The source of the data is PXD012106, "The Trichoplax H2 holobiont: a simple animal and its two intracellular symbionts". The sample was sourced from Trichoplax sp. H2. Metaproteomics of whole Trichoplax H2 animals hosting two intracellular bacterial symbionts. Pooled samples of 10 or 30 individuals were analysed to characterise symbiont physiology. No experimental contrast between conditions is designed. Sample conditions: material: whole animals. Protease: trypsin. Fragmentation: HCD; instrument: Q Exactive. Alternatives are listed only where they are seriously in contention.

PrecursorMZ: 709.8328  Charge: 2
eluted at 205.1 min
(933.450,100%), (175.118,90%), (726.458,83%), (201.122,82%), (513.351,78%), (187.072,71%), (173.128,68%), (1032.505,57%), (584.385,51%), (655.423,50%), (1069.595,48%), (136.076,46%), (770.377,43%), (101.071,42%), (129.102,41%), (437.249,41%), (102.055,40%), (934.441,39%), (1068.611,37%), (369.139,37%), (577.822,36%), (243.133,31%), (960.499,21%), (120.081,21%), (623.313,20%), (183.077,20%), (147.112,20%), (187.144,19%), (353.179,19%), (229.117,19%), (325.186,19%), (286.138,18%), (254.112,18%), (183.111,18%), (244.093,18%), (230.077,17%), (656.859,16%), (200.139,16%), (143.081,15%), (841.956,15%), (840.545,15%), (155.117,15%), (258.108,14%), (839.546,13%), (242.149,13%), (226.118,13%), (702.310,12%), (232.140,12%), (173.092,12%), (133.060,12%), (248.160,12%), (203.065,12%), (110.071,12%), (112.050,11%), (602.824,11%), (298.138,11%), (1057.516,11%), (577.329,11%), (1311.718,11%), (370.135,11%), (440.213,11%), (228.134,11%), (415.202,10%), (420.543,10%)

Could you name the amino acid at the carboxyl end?
R = arginine.

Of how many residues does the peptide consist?
12 residues long.

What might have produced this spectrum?
EAGEVYFADVYR
Match confidence: 99%

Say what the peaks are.
102.055	a1
120.081	imm. F
136.076	imm. Y
173.092	a2
175.118	y1
183.077	b2-H2O
258.108	b3
286.138	int. GEV
369.139	b4-H2O
437.249	y3
623.313	y5
770.377	y6
933.450	y7
1032.505	y8
Looks chimeric with: LSDQSGNIEINDIAAAPLKR (3+, m/z 709.05): b2 201.122, y4 513.351, y5 584.385, y6 655.423, y7 726.458, y8 839.546, b10 1057.516, y10 1068.611